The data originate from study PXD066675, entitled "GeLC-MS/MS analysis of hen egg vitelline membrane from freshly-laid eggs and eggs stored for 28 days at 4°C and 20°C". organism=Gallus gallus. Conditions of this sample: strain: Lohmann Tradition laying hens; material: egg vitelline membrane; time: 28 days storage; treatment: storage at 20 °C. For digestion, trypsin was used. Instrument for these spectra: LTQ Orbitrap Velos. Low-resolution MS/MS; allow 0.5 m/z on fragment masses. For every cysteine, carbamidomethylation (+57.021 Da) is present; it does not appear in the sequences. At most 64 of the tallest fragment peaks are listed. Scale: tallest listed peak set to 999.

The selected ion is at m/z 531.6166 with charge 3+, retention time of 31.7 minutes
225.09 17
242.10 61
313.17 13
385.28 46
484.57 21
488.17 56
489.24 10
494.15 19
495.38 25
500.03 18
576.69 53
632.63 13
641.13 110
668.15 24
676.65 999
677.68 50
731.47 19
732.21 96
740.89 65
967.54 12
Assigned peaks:
- 385.28: y3 +PLR
- 484.57: y4 +V
- 576.69: y10 2+
- 641.13: y11 2+ +E
- 676.65: y12 2+ +A
- 242.10: b2 +IQ
- 313.17: b3 +A
- 732.21: y13-NH3 2+
Peptide: IQAEVSTENHVPLR (high)
Mods: none; Chemical formula: C68H113N21O23; Theoretical neutral mass: 1591.8318 Da; Cleavages seen: 5 of 13; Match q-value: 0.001; Protein: Zona pellucida sperm-binding protein 3 (ZP3, P79762); Organism: Gallus gallus